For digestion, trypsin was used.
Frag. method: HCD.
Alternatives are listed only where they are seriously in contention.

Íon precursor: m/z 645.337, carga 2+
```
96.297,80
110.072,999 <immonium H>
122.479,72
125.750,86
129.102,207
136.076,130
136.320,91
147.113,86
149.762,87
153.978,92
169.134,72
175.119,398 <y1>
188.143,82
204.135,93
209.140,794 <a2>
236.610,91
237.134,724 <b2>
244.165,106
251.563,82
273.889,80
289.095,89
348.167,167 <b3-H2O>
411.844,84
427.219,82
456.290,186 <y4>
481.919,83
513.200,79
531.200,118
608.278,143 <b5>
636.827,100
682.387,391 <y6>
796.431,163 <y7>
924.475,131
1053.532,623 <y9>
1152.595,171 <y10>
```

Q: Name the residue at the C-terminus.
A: The residue is arginine (R).

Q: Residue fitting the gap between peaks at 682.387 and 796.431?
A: The match is asparagine (N): gap 114.044, residue mass 114.043.

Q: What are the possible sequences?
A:
#1 HVEQNPEPLAR (0.99)

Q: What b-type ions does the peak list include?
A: b2 and b5.

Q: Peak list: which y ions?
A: y1, y4, y6, y7, y9 and y10.

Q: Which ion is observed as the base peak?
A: m/z 110.072 is immonium H: the immonium ion of histidine.